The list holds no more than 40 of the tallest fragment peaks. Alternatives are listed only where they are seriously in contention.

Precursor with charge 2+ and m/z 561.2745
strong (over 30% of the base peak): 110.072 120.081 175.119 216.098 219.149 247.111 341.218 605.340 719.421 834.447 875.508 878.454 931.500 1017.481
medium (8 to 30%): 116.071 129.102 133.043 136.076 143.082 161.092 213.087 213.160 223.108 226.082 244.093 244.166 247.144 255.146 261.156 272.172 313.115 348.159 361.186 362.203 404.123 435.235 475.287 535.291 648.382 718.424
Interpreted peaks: 175.119: y1 +R | 272.172: y2 +P | 435.235: y3 +Y | 605.340: y5 +GL | 718.424: y6 +L | 878.454: y7 +C[Carbamidomethyl] | 244.093: b2 +NE | 404.123: b3 +C[Carbamidomethyl] | 255.146: y2-NH3 | 226.082: b2-H2O | 216.098: a2 | 133.043: imm C(cam) | 136.076: imm Y
ID: NEC[Carbamidomethyl]LGLYPR (99%)
Precursor error: +0.8 ppm
Intensity explained: 29%
Bonds covered: 6 of 8

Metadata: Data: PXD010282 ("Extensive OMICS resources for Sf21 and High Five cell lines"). Species listed for the study: Spodoptera frugiperda and Trichoplusia ni. Sample details: strain: Sf21; material: cells; extract: tryptic peptides, high pH reversed-phase prefractionated; method: MaxQuant Andromeda peak list, HCD FTMS. Digestion enzyme: trypsin. Where isotope peaks gave a fragment's charge, it was converted to its singly charged m/z.